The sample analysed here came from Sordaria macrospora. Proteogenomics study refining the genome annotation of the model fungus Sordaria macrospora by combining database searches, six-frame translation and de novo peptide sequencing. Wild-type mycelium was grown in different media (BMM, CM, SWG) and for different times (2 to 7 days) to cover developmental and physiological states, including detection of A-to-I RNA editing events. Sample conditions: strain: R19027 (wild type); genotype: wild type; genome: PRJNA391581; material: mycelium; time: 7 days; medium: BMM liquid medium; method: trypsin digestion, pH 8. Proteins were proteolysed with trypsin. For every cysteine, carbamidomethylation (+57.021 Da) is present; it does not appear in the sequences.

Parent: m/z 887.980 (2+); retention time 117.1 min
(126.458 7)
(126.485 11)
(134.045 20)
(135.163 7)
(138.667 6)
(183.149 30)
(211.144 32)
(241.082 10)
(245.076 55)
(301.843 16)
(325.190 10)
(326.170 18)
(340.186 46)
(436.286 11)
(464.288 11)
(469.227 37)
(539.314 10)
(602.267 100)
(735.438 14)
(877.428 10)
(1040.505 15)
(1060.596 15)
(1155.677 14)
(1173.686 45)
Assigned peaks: y1 at 134.045, int(PL-CO) at 183.149, int(PL) at 211.144, y2-H2O at 245.076, int(PDI) at 326.170, int(PLE) at 340.186, b5-H2O at 464.288, int(PLEE) at 469.227, b6 at 539.314, y5 at 602.267, b8 at 735.438, y9 at 1040.505, b11 at 1060.596, b12-H2O at 1155.677, b12 at 1173.686
Call: GITPLGPVPDILPLEED
Match confidence: strong, 90%
Runners-up: -
Mods: none | Chemical formula: C81H131N17O27 | Calculated mass: 1773.9400 Da | Intensity explained: 84% | Bond coverage: 5 of 16 | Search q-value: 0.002 | Organism: Sordaria macrospora | Observed mass: 1773.945 Da